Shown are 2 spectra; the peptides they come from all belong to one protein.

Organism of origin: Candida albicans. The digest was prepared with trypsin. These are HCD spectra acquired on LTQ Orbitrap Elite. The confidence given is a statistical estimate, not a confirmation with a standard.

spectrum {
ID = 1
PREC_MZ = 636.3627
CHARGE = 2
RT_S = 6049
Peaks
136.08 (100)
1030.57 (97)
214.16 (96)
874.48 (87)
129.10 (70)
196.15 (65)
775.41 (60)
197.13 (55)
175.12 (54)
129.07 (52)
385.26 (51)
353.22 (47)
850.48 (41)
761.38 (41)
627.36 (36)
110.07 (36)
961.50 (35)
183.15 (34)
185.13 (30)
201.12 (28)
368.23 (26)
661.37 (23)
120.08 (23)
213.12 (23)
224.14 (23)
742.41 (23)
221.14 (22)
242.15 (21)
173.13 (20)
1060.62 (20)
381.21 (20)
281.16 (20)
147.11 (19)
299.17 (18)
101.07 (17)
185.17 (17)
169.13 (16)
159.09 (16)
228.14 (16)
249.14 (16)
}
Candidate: QIGVVNFEPLR
Chance of being right: 0.99
Ions assigned: a1 at 101.07 | imm(F) at 120.08 | y1 at 175.12 | a2 at 214.16 | b2-H2O at 224.14 | b2 at 242.15 | b3-H2O at 281.16 | b3 at 299.17 | y3-NH3 at 368.23 | b4-NH3 at 381.21 | y3 at 385.26 | precursor-H2O 2+ at 627.36 | y5 at 661.37 | y6 at 775.41 | y7 at 874.48 | y9 at 1030.57

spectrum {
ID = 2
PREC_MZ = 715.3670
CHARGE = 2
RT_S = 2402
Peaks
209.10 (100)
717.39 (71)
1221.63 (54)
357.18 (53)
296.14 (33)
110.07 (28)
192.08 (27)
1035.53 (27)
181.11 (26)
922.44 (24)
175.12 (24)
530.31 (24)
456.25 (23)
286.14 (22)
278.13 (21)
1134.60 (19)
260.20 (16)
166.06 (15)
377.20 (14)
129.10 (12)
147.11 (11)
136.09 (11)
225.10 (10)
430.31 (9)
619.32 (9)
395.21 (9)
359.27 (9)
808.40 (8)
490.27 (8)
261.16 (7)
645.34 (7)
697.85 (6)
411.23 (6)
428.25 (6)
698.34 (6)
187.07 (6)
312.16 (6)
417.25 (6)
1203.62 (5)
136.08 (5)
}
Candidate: AHSVINYDVQQR
Chance of being right: 0.99
Ions assigned: imm(H) at 110.07 | imm(Y) at 136.08 | y1 at 175.12 | a2 at 181.11 | b2 at 209.10 | internal HS at 225.10 | b3-H2O at 278.13 | b3 at 296.14 | b4-H2O at 377.20 | b4 at 395.21 | internal VINY at 490.27 | y4 at 530.31 | y5 at 645.34 | y6 at 808.40 | y7 at 922.44 | y8 at 1035.53 | y9 at 1134.60 | y10-H2O at 1203.62 | y10 at 1221.63

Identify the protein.
Coatomer subunit alpha (CAALFM_C301720CA, A0A1D8PJB0).

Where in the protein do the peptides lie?
AHSVINYDVQQR (480-491), QIGVVNFEPLR (950-960).

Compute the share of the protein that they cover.
covered=23; length=1221 residues; coverage=2%